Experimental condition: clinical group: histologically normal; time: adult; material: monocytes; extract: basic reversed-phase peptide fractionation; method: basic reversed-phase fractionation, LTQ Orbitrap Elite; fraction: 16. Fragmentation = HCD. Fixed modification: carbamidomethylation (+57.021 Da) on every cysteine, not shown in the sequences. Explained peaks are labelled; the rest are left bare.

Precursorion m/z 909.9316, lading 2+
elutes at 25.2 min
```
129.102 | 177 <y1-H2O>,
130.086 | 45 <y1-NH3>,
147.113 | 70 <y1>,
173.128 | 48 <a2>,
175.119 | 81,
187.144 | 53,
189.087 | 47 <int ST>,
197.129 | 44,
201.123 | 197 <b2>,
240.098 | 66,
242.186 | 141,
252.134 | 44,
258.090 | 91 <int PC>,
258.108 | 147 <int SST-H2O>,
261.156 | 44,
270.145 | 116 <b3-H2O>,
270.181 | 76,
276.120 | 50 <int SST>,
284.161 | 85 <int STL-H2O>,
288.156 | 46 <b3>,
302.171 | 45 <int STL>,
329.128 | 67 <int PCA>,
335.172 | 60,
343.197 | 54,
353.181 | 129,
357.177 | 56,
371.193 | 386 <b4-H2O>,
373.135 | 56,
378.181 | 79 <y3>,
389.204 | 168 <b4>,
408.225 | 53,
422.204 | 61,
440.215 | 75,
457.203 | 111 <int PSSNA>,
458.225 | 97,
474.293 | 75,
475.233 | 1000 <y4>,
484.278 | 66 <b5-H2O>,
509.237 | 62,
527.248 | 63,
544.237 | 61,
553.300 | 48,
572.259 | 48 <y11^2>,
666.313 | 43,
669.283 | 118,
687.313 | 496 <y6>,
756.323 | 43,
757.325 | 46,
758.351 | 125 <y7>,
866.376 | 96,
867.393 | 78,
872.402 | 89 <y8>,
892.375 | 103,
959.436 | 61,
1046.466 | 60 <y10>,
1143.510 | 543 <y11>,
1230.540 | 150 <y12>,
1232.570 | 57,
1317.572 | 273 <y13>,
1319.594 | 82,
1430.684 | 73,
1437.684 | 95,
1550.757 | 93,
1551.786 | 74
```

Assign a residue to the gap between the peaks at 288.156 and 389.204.
Difference 101.048, in line with threonine (T) (residue mass 101.048).

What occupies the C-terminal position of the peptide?
K, that is, lysine.

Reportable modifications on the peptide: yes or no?
None to report.

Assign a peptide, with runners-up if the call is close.
ISSTLSSPSSNAPDPCAK
Est. probability: 99%

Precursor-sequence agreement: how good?
Computed m/z 909.9305, giving +1.2 ppm error.

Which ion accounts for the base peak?
m/z 475.233 corresponds to y4, i.e. the last 4 residues (PCAK), charge 1+.

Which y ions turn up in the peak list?
y1, y3, y4, y6, y7, y8, y10, y11, y12 and y13.

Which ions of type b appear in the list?
b2, b3 and b4.